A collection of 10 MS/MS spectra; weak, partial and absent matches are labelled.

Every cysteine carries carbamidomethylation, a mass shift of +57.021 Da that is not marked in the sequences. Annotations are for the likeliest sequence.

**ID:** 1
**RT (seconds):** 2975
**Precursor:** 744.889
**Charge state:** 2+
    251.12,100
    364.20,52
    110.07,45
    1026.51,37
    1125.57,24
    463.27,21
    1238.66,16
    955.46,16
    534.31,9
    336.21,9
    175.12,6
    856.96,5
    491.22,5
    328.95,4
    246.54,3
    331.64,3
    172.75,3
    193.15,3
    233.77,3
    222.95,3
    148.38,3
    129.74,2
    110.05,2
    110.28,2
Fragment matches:
H immonium	110.07
y1	175.12
b2	251.12
a3	336.21
b3	364.20
b4	463.27
b5	534.31
y7	955.46
y8	1026.51
y9	1125.57
y10	1238.66
Peptide matches:
#1 [Acetyl]-AHLVAVFNEYQR (prob. 90%)
Modifications: acetylation on the N-terminus | Order taken from the database: A1-H2, V6-Q11

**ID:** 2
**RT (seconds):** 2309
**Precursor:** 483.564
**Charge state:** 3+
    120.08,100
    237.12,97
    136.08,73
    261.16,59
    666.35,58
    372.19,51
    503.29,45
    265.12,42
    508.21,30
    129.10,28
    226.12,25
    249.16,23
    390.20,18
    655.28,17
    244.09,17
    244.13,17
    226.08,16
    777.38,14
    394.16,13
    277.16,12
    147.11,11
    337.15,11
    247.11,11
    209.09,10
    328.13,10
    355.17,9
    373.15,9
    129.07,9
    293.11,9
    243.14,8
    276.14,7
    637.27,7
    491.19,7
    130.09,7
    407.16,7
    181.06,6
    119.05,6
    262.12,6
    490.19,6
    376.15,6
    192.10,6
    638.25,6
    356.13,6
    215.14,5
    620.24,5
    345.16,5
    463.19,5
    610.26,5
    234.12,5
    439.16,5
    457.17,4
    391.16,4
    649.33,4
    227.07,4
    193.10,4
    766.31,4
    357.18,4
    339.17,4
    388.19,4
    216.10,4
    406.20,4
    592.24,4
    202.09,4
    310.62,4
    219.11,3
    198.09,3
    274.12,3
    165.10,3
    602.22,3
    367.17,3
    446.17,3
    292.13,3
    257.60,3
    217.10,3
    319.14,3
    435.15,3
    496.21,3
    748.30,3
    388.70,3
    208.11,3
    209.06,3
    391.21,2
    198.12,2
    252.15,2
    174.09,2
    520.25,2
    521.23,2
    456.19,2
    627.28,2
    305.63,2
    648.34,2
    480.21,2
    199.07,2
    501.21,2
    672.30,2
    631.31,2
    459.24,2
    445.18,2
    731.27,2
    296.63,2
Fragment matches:
F immonium	120.08
y1-H2O	129.10
y1-NH3	130.09
Y immonium	136.08
y1	147.11
int(LE-CO)	215.14
int(EN-CO)	216.10
int(EN-H2O)	226.08
int(NF-CO)	234.12
a2	237.12
int(LE)	243.14
int(EN)	244.09
y2-NH3	244.13
b2-H2O	247.11
int(YL-CO)	249.16
y4++	252.15
y2	261.16
int(NF)	262.12
b2	265.12
int(FQ)	276.14
int(YL)	277.16
int(QY)	292.13
int(YE)	293.11
int(LEN)	357.18
y3-H2O	372.19
b3-H2O	376.15
int(YLE-H2O)	388.19
y6-H2O++	388.70
y3	390.20
b3	394.16
int(YLE)	406.20
int(YEN)	407.16
a4	480.21
b4-H2O	490.19
y4	503.29
b4	508.21
a5	627.28
b5-H2O	637.27
b5-NH3	638.25
y5-H2O	648.34
y5-NH3	649.33
b5	655.28
y5	666.35
b6-NH3	766.31
y6-NH3	777.38
Peptide matches:
#1 TYENFQYLENK (prob. 99%)
Modifications: none | Order taken from the database: T1-Y2

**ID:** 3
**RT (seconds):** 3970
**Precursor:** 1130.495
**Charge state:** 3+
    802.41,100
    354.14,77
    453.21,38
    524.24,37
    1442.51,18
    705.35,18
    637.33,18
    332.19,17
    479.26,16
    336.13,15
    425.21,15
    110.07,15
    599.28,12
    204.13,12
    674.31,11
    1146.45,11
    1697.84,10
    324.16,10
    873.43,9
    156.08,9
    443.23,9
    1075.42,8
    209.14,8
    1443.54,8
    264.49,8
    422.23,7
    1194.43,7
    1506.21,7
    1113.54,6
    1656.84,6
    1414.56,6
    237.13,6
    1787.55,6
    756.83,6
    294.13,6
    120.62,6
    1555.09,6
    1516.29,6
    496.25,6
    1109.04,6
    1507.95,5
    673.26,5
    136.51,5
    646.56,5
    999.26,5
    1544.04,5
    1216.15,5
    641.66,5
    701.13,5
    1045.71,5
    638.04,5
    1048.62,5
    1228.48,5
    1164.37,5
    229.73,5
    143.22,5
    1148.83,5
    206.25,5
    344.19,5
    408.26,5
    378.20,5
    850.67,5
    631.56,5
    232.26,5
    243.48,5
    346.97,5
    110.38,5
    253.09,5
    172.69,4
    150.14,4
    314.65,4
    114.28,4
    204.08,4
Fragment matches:
H immonium	110.07
y2	204.13
int(HV-CO)	209.14
int(HV)	237.13
int(DH)	253.09
int(PPE)	324.16
y3	332.19
b3-H2O	336.13
b3	354.14
a4	425.21
b4	453.21
y4	479.26
a5	496.25
b5	524.24
int(PPEFQ)	599.28
b6	637.33
y12-NH3++	674.31
y6	705.35
y7	802.41
Peptide matches:
#1 TDHVALEDEMDADPSFHDSFEQAPPEFQGK (prob. 90%)
Modifications: none | Order taken from the database: T1-H3, E7-A23, P25-E26, G29-K30

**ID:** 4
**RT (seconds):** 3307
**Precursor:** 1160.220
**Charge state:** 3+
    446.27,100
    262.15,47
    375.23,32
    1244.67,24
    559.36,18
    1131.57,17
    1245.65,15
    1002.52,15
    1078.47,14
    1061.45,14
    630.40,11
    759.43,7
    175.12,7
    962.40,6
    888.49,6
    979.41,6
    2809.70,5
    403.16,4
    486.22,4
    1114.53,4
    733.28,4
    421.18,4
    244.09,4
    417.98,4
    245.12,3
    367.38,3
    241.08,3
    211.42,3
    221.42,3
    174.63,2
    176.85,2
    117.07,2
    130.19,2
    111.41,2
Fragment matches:
y1	175.12
int(EN)	244.09
y2-NH3	245.12
y2	262.15
y3	375.23
b3-H2O	403.16
b3	421.18
y4	446.27
int(LENE)	486.22
y5	559.36
y6	630.40
b6-H2O	733.28
y7	759.43
y8	888.49
b8	979.41
y9	1002.52
b9-NH3	1061.45
b9	1078.47
y10-NH3	1114.53
y10	1131.57
y11	1244.67
Peptide matches:
#1 EYQENSDIVSDSPVWQDQILENEEAIALSR picked at isotope +1 (prob. 90%)
Modifications: none | Order taken from the database: E1-Q3, E4-I8, S10-I19

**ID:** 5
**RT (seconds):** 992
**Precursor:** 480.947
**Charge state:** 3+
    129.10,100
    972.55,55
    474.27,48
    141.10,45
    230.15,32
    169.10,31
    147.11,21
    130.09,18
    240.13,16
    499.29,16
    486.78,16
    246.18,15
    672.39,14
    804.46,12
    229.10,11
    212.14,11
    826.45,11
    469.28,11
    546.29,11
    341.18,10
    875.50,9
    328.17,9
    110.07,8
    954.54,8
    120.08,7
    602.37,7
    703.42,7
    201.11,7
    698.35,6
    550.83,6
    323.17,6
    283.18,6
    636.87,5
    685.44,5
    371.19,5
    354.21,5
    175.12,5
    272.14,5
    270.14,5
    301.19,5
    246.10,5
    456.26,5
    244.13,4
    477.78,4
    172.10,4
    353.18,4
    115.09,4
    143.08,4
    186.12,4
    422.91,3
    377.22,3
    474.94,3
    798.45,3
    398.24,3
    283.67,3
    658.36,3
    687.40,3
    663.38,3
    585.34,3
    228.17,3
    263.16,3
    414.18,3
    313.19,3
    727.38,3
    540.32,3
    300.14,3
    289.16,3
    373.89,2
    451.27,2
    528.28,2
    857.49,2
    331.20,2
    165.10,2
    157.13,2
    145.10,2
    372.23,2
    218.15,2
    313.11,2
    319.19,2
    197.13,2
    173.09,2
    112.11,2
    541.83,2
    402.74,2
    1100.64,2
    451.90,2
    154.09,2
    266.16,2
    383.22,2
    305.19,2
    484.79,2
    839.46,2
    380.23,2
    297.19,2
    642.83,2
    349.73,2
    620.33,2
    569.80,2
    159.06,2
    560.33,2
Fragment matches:
int(AA-CO)	115.09
y1-H2O	129.10
y1-NH3	130.09
a2	141.10
int(AA)	143.08
int(AT-CO)	145.10
y1	147.11
b2	169.10
int(AT)	173.09
int(PM-CO)	201.11
a3	212.14
y2-H2O	228.17
int(PM)	229.10
int(TK)	230.15
b3	240.13
int(AAT)	244.13
y2	246.18
int(PAT)	270.14
int(ATK-H2O)	283.18
b6++	283.67
int(KPA)	297.19
int(ATK)	301.19
a4	313.19
b7++	319.19
b4-H2O	323.17
int(PMV)	328.17
int(TTK)	331.20
b4	341.18
int(PATT)	371.19
int(AATK)	372.23
y3	377.22
int(ATKP)	398.24
y7++	402.74
b5-H2O	451.27
y4-H2O	456.26
b5	469.28
y4	474.27
precursor-H2O+++	474.94
y9-H2O++	477.78
y9++	486.78
int(PATTK)	499.29
y10-H2O++	541.83
y10++	550.83
y5-NH3	585.34
y5	602.37
y12++	636.87
y13-H2O++	663.38
y13++	672.39
y6	703.42
y7	804.46
b9	839.46
y8-H2O	857.49
y8	875.50
y9-H2O	954.54
y9	972.55
y10	1100.64
Peptide matches:
#1 PAATKPATTKPMVK (prob. 99%)
Modifications: none | Order taken from the database: none

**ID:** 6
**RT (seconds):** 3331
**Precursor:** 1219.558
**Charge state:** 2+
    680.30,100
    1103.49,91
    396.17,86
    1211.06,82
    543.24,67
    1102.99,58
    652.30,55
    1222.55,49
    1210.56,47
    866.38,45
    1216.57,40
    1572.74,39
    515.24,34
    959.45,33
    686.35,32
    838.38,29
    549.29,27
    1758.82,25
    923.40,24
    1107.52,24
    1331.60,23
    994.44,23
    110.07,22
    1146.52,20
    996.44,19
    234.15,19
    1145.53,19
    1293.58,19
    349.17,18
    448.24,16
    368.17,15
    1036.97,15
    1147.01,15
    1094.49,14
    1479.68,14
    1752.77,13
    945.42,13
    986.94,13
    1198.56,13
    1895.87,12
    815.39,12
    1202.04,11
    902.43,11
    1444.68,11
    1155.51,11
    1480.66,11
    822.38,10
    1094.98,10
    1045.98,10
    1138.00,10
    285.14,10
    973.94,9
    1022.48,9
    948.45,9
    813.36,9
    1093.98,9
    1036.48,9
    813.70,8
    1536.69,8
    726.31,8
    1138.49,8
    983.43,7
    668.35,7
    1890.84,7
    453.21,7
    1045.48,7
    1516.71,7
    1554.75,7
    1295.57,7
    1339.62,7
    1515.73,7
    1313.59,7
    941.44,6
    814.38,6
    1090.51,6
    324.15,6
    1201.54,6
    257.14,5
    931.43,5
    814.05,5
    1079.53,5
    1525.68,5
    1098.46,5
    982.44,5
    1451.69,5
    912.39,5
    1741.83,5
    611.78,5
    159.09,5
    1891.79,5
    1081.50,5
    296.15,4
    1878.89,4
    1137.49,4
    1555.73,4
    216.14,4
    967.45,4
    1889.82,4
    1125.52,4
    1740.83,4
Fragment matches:
H immonium	110.07
W immonium	159.09
y2-H2O	216.14
y2	234.15
int(FH-CO)	257.14
int(FH)	285.14
int(HW-CO)	296.15
int(HW)	324.15
y3	349.17
a3	368.17
b3	396.17
y4	448.24
int(HTVD)	453.21
a4	515.24
b4	543.24
y5	549.29
b10++	611.78
a5	652.30
b5	680.30
y6	686.35
y7	815.39
a6	838.38
b6	866.38
y8	902.43
b7	923.40
y9-H2O	941.44
b16++	945.42
y17++	948.45
y9	959.45
b17-H2O++	986.94
b8	994.44
b18-H2O++	1036.48
b18-NH3++	1036.97
b18++	1045.48
b18++ isotope	1045.98
a9	1079.53
y19-H2O++	1081.50
y19++	1090.51
b19-H2O++	1093.98
b19++	1102.99
b19++ isotope	1103.49
b9	1107.52
b20-H2O++	1137.49
b20-H2O++ isotope	1138.00
y10	1145.53
y11-H2O	1198.56
precursor-H2O++	1210.56
precursor-NH3++	1211.06
y11	1216.57
b10	1222.55
b11	1293.58
y12-H2O	1313.59
y12	1331.60
y13	1444.68
b12	1479.68
y14	1515.73
b13	1536.69
y15-NH3	1555.73
y15	1572.74
b15	1752.77
y16	1758.82
b16	1889.82
y17	1895.87
Peptide matches:
#1 [Gln->pyro-Glu]-QFHFHWGAIDAWGSEHTVDSK (prob. 99%)
Modifications: cyclisation to pyroglutamate on the N-terminus | Order taken from the database: Q1-F2, S20-K21

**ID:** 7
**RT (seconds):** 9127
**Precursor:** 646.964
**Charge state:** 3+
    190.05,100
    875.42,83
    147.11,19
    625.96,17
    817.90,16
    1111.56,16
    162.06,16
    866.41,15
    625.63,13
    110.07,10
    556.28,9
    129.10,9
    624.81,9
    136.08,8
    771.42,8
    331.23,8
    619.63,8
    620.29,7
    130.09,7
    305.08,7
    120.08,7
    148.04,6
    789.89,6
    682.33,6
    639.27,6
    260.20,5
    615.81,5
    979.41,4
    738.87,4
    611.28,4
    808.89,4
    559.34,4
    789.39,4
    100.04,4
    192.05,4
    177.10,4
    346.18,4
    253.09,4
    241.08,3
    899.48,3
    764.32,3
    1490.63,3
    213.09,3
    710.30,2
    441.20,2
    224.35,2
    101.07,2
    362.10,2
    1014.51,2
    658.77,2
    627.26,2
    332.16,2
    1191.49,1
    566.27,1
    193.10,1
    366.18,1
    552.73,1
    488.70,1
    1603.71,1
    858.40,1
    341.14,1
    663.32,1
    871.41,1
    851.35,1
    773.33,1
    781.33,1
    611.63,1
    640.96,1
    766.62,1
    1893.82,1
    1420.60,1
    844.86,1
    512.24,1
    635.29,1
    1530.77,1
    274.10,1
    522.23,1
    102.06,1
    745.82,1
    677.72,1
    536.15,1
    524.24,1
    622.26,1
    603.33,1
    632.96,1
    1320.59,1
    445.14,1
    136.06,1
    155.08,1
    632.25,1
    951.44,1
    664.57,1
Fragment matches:
Q immonium	101.07
H immonium	110.07
y1-H2O	129.10
y1-NH3	130.09
y1	147.11
y2	260.20
y3	331.23
int(PDQ)	341.14
int(LDH)	366.18
int(PDLD)	441.20
int(PDLDA)	512.24
y10++	556.28
y5	559.34
y11-H2O++	615.81
y11++	624.81
precursor-CH4SO+++	625.63
precursor-CH4SO+++ isotope	625.96
precursor-H2O+++	640.96
y12++	682.33
y13++	738.87
y7	771.42
y14++	789.39
y14++ isotope	789.89
y15-H2O++	808.89
y15++	817.90
y16-NH3++	866.41
y8	899.48
y9	1014.51
y10	1111.56
Peptide matches:
#1 [Carbamyl]-M[Oxidation]NGTLDHPDQPDLDAIK (prob. 99%)
Modifications: carbamylation on the N-terminus and oxidation on M1 | Order taken from the database: M1-N2, P11-D12, L13-D14

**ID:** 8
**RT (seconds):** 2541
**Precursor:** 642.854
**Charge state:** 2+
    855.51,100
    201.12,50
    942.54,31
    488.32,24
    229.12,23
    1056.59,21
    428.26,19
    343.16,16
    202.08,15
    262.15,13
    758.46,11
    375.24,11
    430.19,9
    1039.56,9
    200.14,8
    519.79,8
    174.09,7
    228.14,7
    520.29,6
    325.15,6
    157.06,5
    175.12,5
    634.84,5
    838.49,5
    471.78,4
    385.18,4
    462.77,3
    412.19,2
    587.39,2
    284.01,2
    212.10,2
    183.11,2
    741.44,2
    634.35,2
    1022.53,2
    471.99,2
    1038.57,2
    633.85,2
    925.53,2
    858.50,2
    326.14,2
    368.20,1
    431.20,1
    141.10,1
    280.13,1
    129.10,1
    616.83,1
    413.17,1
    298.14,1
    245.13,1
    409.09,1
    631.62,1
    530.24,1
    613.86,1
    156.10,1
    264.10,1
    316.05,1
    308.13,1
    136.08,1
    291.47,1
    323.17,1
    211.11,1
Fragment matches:
int(NS-CO)	174.09
y1	175.12
int(LN-CO)	200.14
a2	201.12
int(NS)	202.08
b2-H2O	211.11
int(PN)	212.10
int(LN)	228.14
b2	229.12
y2-NH3	245.13
y2	262.15
b3-H2O	325.15
b3-NH3	326.14
b3	343.16
int(PNGV)	368.20
y3	375.24
b4-H2O	412.19
b4-NH3	413.17
y8++	428.26
b4	430.19
y9-H2O++	462.77
y9++	471.78
y4	488.32
y10-H2O++	519.79
y10-NH3++	520.29
y5	587.39
precursor-H2O++	633.85
precursor-H2O++ isotope	634.35
y7-NH3	741.44
y7	758.46
y8-NH3	838.49
y8	855.51
y9	942.54
y10-H2O	1038.57
y10-NH3	1039.56
y10	1056.59
Peptide matches:
#1 N[Deamidated]LNSPNGVLLSR (prob. 99%)
Modifications: deamidation on N1 | Order taken from the database: N1-L2, N6-G7

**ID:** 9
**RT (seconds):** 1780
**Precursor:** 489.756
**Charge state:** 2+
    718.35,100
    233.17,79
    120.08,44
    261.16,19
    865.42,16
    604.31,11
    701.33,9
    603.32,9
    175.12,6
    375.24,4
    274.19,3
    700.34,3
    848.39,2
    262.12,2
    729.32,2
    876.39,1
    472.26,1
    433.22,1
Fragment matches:
F immonium	120.08
y1	175.12
a2	233.17
b2	261.16
int(FN)	262.12
y2	274.19
y3	375.24
y7++	433.22
y4-H2O	472.26
y5	604.31
y6-H2O	700.34
y6-NH3	701.33
y6	718.35
y7-NH3	848.39
y7	865.42
Peptide matches:
#1 LFNNN[Deamidated]TVR (prob. 35%)
#2 LFNN[Deamidated]NTVR (prob. 30%)
#3 LFN[Deamidated]NNTVR (prob. 30%)

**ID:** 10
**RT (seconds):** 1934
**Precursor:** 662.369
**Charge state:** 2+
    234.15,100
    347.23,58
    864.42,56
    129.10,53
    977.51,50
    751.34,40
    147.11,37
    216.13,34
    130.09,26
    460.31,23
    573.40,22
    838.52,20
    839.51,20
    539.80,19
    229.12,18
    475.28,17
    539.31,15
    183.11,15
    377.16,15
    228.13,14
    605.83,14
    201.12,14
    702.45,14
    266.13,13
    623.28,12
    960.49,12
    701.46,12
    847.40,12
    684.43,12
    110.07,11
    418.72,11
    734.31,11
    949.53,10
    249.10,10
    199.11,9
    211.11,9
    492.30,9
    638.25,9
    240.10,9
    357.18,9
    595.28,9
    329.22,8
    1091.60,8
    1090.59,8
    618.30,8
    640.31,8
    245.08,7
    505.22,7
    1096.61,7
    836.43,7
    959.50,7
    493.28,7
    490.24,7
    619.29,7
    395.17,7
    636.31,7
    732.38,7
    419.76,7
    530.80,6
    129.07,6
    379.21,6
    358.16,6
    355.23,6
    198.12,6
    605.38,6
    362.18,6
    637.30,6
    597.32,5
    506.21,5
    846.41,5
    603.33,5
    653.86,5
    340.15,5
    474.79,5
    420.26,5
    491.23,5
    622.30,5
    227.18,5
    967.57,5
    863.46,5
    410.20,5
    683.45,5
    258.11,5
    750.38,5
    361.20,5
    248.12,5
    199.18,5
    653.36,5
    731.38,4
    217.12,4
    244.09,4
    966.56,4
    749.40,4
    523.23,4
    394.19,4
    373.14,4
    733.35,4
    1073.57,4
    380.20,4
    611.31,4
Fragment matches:
H immonium	110.07
y1-H2O	129.10
y1-NH3	130.09
y1	147.11
int(LS-H2O)	183.11
int(LI-CO)	199.18
int(LS)	201.12
b2-NH3	211.11
y2-H2O	216.13
y2-NH3	217.12
int(LI)	227.18
b2	228.13
y2	234.15
int(NE)	244.09
int(HQ)	266.13
y3-H2O	329.22
b3-NH3	340.15
y3	347.23
int(QLI)	355.23
b3	357.18
int(NEQ[Deamidated])	373.14
int(HQL)	379.21
int(Q[Deamidated]HQ)	395.17
y7++	419.76
y4	460.31
y8-H2O++	475.28
int(HQLI)	492.30
y9-H2O++	539.80
y5	573.40
a5	595.28
y10-NH3++	597.32
y10++	605.83
b5	623.28
precursor-H2O++	653.36
precursor-H2O++ isotope	653.86
y6-H2O	683.45
y6-NH3	684.43
y6	701.46
b6-NH3	734.31
b6	751.34
a7	836.43
y7	838.52
b7-H2O	846.41
b7-NH3	847.40
b7	864.42
b8-H2O	959.50
b8-NH3	960.49
b8	977.51
b9-NH3	1073.57
b9	1090.59
b9 isotope	1091.60
y9	1096.61
Peptide matches:
#1 LNEQ[Deamidated]HQLILSK (prob. 95%)
Modifications: deamidation on Q4 | Order taken from the database: none

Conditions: The biological material was derived from Homo sapiens. Proteins were proteolysed with trypsin. Spectra were acquired by HCD fragmentation.